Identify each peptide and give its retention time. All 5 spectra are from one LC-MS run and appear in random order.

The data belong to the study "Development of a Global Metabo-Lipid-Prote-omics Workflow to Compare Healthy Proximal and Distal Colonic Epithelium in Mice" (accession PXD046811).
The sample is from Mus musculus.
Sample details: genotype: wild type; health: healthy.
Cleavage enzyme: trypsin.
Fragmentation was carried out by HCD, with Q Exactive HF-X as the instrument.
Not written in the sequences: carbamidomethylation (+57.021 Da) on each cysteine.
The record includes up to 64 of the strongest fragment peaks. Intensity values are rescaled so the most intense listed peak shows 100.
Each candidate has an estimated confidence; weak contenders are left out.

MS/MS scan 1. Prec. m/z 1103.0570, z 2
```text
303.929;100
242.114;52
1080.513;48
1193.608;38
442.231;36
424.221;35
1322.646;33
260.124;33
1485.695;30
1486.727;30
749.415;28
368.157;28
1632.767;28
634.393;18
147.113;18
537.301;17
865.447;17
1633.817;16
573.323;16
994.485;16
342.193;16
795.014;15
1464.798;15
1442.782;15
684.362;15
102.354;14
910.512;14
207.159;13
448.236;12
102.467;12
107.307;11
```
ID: STAISLFYELSEN(+0.98)DLNFIK
Probability: 0.95
Peak annotations: 147.113 = y1, 634.393 = y5, 749.415 = y6, 1080.513 = y9, 1193.608 = y10, 1322.646 = y11, 1485.695 = y12, 1632.767 = y13, 260.124 = b3, 573.323 = b6, 242.114 = b3-H2O, 442.231 = b5-H2O, 865.447 = b8-H2O, 994.485 = b9-H2O, 424.221 = int LFY
Recorded at 122.8 min

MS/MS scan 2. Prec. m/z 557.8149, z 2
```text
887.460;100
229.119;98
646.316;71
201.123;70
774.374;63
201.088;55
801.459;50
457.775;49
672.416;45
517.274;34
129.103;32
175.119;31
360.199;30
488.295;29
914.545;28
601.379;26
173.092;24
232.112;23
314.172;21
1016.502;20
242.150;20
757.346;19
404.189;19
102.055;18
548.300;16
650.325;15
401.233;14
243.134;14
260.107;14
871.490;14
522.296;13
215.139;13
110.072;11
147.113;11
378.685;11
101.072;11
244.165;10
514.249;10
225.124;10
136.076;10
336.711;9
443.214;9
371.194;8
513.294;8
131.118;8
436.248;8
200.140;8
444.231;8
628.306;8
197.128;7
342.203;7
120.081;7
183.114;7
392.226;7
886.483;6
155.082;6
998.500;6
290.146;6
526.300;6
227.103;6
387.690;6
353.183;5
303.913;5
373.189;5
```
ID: AEIEALKGQR
Probability: 0.99
Peak annotations: 175.119 = y1, 360.199 = y3, 488.295 = y4, 601.379 = y5, 672.416 = y6, 336.711 = y6^2, 801.459 = y7, 401.233 = y7^2, 914.545 = y8, 457.775 = y8^2, 522.296 = y9^2, 201.088 = b2, 314.172 = b3, 443.214 = b4, 514.249 = b5, 392.226 = y7-H2O^2, 513.294 = y9-H2O^2, 173.092 = a2, 101.072 = imm(Q), 102.055 = imm(E)
Recorded at 53.9 min

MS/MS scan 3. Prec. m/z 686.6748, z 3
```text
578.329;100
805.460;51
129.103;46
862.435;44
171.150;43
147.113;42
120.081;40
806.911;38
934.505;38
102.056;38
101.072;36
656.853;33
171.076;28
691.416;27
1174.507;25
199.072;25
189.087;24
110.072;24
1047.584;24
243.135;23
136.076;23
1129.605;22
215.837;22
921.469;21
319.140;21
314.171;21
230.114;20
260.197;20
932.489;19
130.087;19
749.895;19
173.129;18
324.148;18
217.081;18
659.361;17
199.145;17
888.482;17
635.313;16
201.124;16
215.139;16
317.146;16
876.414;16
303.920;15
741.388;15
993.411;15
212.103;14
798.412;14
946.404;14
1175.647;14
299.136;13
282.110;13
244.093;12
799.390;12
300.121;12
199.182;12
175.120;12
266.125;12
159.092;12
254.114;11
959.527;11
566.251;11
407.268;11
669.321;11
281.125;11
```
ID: ESTQNWHQLENIGNFIK
Probability: 0.99
Peak annotations: 147.113 = y1, 260.197 = y2, 407.268 = y3, 578.329 = y5, 691.416 = y6, 805.460 = y7, 934.505 = y8, 1047.584 = y9, 1175.647 = y10, 656.853 = y11^2, 749.895 = y12^2, 806.911 = y13^2, 921.469 = y15^2, 217.081 = b2, 129.103 = y1-H2O, 130.087 = y1-NH3, 741.388 = y12-NH3^2, 798.412 = y13-NH3^2, 862.435 = y14-NH3^2, 199.072 = b2-H2O, 300.121 = b3-H2O, 993.411 = b8-H2O, 102.056 = a1, 189.087 = a2, 212.103 = int TQ-H2O, 215.139 = int LE-CO, 230.114 = int TQ, 243.135 = int LE, 244.093 = int EN, 266.125 = int HQ, 299.136 = int STQ-H2O, 317.146 = int STQ, 319.140 = int GNF, 324.148 = int WH, 566.251 = int QNWH, 101.072 = imm(Q), 110.072 = imm(H), 120.081 = imm(F), 159.092 = imm(W)
Recorded at 91.2 min

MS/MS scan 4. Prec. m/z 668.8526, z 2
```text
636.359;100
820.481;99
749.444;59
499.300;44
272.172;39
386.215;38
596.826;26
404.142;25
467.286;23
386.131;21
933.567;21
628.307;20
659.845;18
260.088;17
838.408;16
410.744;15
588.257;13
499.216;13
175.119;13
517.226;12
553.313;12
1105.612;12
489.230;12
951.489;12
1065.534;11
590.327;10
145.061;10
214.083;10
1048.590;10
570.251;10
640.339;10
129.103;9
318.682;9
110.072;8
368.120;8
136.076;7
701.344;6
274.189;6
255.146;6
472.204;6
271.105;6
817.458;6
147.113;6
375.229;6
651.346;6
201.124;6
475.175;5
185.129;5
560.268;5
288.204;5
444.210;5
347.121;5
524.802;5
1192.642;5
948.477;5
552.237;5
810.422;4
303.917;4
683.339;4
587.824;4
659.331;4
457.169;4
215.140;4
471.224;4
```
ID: GSSGDIALHLNPR
Probability: 0.99
Peak annotations: 175.119 = y1, 272.172 = y2, 386.215 = y3, 499.300 = y4, 636.359 = y5, 749.444 = y6, 375.229 = y6^2, 820.481 = y7, 410.744 = y7^2, 933.567 = y8, 467.286 = y8^2, 1048.590 = y9, 524.802 = y9^2, 1105.612 = y10, 553.313 = y10^2, 1192.642 = y11, 596.826 = y11^2, 640.339 = y12^2, 145.061 = b2, 404.142 = b5, 517.226 = b6, 701.344 = b8, 838.408 = b9, 951.489 = b10, 1065.534 = b11, 255.146 = y2-NH3, 587.824 = y11-H2O^2, 214.083 = b3-H2O, 271.105 = b4-H2O, 386.131 = b5-H2O, 499.216 = b6-H2O, 570.251 = b7-H2O, 683.339 = b8-H2O, 489.230 = a6, 659.845 = precursor-H2O^2, 185.129 = int IA, 260.088 = int SGD, 347.121 = int SSGD, 110.072 = imm(H)
Recorded at 60.0 min

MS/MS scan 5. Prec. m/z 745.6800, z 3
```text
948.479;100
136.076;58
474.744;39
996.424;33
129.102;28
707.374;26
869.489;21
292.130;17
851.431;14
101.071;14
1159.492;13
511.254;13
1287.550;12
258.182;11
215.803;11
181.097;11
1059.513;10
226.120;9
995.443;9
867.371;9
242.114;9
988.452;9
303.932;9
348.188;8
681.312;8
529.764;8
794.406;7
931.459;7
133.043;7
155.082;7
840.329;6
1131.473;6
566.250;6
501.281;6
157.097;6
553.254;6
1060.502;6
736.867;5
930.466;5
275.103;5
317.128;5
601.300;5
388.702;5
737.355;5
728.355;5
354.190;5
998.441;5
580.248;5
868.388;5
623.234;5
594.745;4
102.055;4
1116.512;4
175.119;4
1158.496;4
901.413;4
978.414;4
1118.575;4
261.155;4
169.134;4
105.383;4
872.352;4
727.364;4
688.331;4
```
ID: GVCVHQN(+0.98)AEYQPGSPVYSNK
Probability: 0.95
Peak annotations: 261.155 = y2, 348.188 = y3, 511.254 = y4, 707.374 = y6, 354.190 = y6^2, 794.406 = y7, 851.431 = y8, 948.479 = y9, 474.744 = y9^2, 157.097 = b2, 317.128 = b3, 553.254 = b5, 681.312 = b6, 867.371 = b8, 996.424 = b9, 1159.492 = b10, 580.248 = b10^2, 1287.550 = b11, 388.702 = y7-H2O^2, 930.466 = y9-H2O, 931.459 = y9-NH3, 1059.513 = y10-NH3, 529.764 = y10-H2O^2, 901.413 = y16-H2O^2, 978.414 = b9-H2O, 129.102 = a2, 155.082 = int PG, 226.120 = int QP, 242.114 = int PGS, 292.130 = int YQ, 601.300 = int PGSPVY, 101.071 = imm(Q), 102.055 = imm(E), 133.043 = imm(C(cam)), 136.076 = imm(Y)
Recorded at 51.0 min